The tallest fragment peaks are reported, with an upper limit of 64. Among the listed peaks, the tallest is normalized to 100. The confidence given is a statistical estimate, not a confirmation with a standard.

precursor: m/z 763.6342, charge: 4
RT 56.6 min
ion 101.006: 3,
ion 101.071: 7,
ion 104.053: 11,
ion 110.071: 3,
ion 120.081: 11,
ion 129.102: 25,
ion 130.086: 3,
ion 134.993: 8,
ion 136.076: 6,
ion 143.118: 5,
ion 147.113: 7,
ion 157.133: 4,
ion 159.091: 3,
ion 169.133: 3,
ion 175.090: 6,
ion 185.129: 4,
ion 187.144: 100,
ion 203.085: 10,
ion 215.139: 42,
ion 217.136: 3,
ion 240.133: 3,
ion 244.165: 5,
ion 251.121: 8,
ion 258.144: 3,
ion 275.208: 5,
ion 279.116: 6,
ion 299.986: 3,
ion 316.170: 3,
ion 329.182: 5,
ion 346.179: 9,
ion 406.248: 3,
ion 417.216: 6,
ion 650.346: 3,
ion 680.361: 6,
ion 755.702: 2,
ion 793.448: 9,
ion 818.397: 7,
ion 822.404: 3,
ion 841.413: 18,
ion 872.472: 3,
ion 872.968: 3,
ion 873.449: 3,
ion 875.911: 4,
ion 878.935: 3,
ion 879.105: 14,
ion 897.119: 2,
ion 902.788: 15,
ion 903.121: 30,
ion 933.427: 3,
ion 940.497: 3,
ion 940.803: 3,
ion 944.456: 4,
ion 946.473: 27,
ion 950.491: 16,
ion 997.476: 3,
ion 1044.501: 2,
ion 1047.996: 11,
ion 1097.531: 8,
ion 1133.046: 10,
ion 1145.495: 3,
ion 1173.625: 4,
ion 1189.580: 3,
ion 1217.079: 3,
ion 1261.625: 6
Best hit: TLMALGSLAVTKN(deam)DGHYRGDPNWFMKK, confident, 99%
Modifications: deamidation on N13; Monoisotopic mass: 3050.5106 Da; Mass error: -1.0 ppm; Matched intensity: 84%; Bond coverage: 17 of 26; Protein match: Transgelin (TAGLN, Q01995); Taxon: Homo sapiens; Measured neutral mass: 3050.508 Da
Fragment annotation:
ion 101.006: 3 "unknown",
ion 101.071: 7 "unknown",
ion 104.053: 11 "imm M",
ion 110.071: 3 "imm H",
ion 120.081: 11 "imm F",
ion 129.102: 25 "y1-H2O",
ion 130.086: 3 "y1-NH3",
ion 134.993: 8 "unknown",
ion 136.076: 6 "imm Y",
ion 143.118: 5 "unknown",
ion 147.113: 7 "y1",
ion 157.133: 4 "int. AL-CO",
ion 159.091: 3 "imm W",
ion 169.133: 3 "unknown",
ion 175.090: 6 "int. MA-CO",
ion 185.129: 4 "int. AL",
ion 187.144: 100 "a2",
ion 203.085: 10 "int. MA",
ion 215.139: 42 "b2",
ion 217.136: 3 "unknown",
ion 240.133: 3 "int. LGS-H2O",
ion 244.165: 5 "unknown",
ion 251.121: 8 "int. FM-CO",
ion 258.144: 3 "int. LGS",
ion 275.208: 5 "y2",
ion 279.116: 6 "int. FM",
ion 299.986: 3 "unknown",
ion 316.170: 3 "int. LMA",
ion 329.182: 5 "int. ALGS",
ion 346.179: 9 "b3",
ion 406.248: 3 "y3",
ion 417.216: 6 "b4",
ion 650.346: 3 "unknown",
ion 680.361: 6 "unknown",
ion 755.702: 2 "y19(3+)",
ion 793.448: 9 "unknown",
ion 818.397: 7 "y13(2+)",
ion 822.404: 3 "y21(3+)",
ion 841.413: 18 "y22(3+)",
ion 872.472: 3 "unknown",
ion 872.968: 3 "unknown",
ion 873.449: 3 "unknown",
ion 875.911: 4 "y14(2+)",
ion 878.935: 3 "b17-NH3(2+)",
ion 879.105: 14 "y23(3+)",
ion 897.119: 2 "unknown",
ion 902.788: 15 "y24(3+)",
ion 903.121: 30 "y24(3+) iso1",
ion 933.427: 3 "y15(2+)",
ion 940.497: 3 "unknown",
ion 940.803: 3 "unknown",
ion 944.456: 4 "unknown",
ion 946.473: 27 "y25(3+)",
ion 950.491: 16 "y7",
ion 997.476: 3 "y16(2+)",
ion 1044.501: 2 "unknown",
ion 1047.996: 11 "y17(2+)",
ion 1097.531: 8 "y18(2+)",
ion 1133.046: 10 "y19(2+)",
ion 1145.495: 3 "unknown",
ion 1173.625: 4 "unknown",
ion 1189.580: 3 "y20(2+)",
ion 1217.079: 3 "unknown",
ion 1261.625: 6 "y22(2+)"

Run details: The sample analysed here came from Homo sapiens. Conditions of this sample: run type: fraction series; material: ureter tissue; clinical group: healthy; extract: whole tissue protein extract, OFFGel isoelectric focusing prefractionation, tryptic digest; method: Q Exactive, 120 min reversed-phase gradient, DDA; fraction: OFFGel fraction 5. The sample was digested using trypsin. The peptide ions were fragmented by HCD.